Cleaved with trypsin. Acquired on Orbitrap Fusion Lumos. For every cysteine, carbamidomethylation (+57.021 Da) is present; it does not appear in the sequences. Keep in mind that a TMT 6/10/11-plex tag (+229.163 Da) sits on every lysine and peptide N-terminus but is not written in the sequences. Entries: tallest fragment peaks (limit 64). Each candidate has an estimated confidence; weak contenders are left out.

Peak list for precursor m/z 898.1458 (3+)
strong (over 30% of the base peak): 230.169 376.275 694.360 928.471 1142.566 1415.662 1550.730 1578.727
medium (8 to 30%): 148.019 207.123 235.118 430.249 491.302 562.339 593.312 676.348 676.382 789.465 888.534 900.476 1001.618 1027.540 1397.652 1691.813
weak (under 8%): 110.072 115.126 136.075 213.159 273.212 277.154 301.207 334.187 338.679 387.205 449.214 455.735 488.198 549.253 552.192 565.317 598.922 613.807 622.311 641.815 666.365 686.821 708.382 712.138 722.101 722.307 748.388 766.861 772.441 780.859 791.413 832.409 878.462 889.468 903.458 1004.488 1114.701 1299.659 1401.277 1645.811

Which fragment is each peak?
y1 +K 376.275 | y2 +D 491.302 | y3 +A 562.339 | y4 +N 676.382 | y5 +L 789.465 | y6 +V 888.534 | y7 +I 1001.618 | y8 +I 1114.701 | b1 +A 301.207 | b2 +E 430.249 | b3 +Y 593.312 | b4 +T 694.360 | b5 +P 791.413 | b6 +H 928.471 | b7 +V 1027.540 | b8 +D 1142.566 | b9²⁺ +T 622.311 | b11 +GD 1415.662 | b12 +Y 1578.727 | b13 +I 1691.813 | y5-NH3 772.441 | b4-H2O 676.348 | b6-H2O²⁺ 455.735 | b10-H2O²⁺ 641.815 | b11-H2O 1397.652 | b12-H2O²⁺ 780.859 | a1 273.212 | a3 565.317 | a4 666.365 | a6 900.476 | a12 1550.730 | int(PH-CO) 207.123 | int(IV) 213.159 | int(PH) 235.118 | int(YI) 277.154 | int(PHV) 334.187 | int(PHVD) 449.214 | imm(H) 110.072 | imm(Y) 136.075 | cleaved tag 230.169

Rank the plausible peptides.
#1 AEYTPHVDTGDYIIVLNADK [very high]

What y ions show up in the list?
y1, y2, y3, y4, y5, y6, y7 and y8.

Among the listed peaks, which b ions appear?
b1, b2, b3, b4, b5, b6, b7, b8, b9, b11, b12 and b13.

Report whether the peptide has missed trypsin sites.
Count: 0.

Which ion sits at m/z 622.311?
m/z 622.311 is b9²⁺: the first 9 residues (AEYTPHVDT), charge 2+.